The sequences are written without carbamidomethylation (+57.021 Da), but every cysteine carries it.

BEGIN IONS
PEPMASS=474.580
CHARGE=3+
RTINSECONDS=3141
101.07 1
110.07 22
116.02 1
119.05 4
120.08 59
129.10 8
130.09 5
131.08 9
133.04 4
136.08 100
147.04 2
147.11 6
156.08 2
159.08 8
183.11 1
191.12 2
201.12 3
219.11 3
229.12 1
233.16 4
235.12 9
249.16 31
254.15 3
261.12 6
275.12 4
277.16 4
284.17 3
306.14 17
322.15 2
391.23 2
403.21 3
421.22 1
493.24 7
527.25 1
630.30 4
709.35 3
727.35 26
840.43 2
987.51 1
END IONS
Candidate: YLSAFLPHSVCK
Reliability: 0.99
Elemental formula: C66H100N16O17S
Calculated monoisotopic mass: 1420.7173 Da
Matched intensity: 90%
Bonds covered: 7 of 11
From protein: Type III pantothenate kinase (coaX, O25533)
Precursor neutral mass: 1420.718 Da
Residues whose order the peaks leave open: Y1-L2, S3-A4, S9-C11
Fragment matches:
mz,ion
147.11,y1+
493.24,y4+
630.30,y5+
727.35,y6+
840.43,y7+
987.51,y8+
277.16,b2+
129.10,y1-H2O+
130.09,y1-NH3+
709.35,y6-H2O+
249.16,a2+
131.08,int(SA-CO)
159.08,int(SA)
183.11,int(LS-H2O)
191.12,int(AF-CO)
201.12,int(LS)
219.11,int(AF)
235.12,int(PH)
306.14,int(SAF)
322.15,int(PHS)
421.22,int(PHSV)
110.07,immonium H
120.08,immonium F
133.04,immonium C(cam)
136.08,immonium Y

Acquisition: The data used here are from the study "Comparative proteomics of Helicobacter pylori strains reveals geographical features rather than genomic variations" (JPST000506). The sample: organism: Helicobacter pylori. The protease used was trypsin.